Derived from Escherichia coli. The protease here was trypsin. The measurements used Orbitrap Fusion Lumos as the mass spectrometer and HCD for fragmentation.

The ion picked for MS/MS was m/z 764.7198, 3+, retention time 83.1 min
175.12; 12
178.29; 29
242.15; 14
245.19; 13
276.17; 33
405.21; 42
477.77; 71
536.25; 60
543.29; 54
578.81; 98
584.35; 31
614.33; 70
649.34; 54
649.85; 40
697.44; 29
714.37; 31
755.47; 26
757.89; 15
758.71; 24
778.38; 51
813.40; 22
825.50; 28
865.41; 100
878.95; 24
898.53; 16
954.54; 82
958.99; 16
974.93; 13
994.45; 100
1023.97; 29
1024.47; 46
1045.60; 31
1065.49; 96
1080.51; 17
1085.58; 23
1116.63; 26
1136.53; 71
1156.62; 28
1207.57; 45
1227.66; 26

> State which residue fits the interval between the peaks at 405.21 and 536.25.
The peaks are 131.04 apart, matching methionine (M) with residue mass 131.04.

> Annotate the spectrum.
y1: 175.12
y2: 276.17
y3: 405.21
y4: 536.25
y5: 649.34
y6: 778.38
y7: 865.41
y8: 994.45
y9: 1065.49
y10: 1136.53
y11: 1207.57
b5: 584.35
b6: 697.44
b7: 825.50
b8: 954.54
b8(2+): 477.77
b9: 1085.58
b9(2+): 543.29
b10: 1156.62
b10(2+): 578.81
b11: 1227.66
b11(2+): 614.33
b12(2+): 649.85
b13(2+): 714.37
b14(2+): 757.89
b16(2+): 878.95
b15-H2O(2+): 813.40
p-H2O(3+): 758.71
internal LQ: 242.15

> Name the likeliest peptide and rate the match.
RVQSILQEMAAAESEIMETR
Chance of being right: 99%

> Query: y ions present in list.
y1, y2, y3, y4, y5, y6, y7, y8, y9, y10 and y11.